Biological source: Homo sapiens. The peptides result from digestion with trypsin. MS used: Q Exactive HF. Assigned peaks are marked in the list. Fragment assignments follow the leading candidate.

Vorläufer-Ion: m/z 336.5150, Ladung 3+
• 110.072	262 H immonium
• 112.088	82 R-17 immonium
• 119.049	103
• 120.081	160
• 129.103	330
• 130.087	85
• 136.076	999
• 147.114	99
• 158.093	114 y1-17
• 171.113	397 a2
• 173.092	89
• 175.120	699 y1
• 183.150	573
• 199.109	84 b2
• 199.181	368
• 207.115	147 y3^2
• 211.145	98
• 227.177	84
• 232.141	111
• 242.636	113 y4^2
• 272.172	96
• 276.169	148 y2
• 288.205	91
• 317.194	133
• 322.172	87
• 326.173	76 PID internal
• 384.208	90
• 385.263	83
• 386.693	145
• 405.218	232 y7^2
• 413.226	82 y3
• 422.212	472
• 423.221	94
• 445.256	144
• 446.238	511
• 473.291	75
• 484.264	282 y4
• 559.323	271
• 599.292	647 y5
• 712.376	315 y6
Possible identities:
1. TPPIDAHTR (99%)
Calculated mass: 1006.5196 Da | Precursor error: +3.5 ppm | Protein: Transforming growth factor-beta-induced protein ig-h3 (TGFBI, Q15582) | Residues: 424-432 | Taxon: Homo sapiens | Order not fixed by the main ion series: T1-P2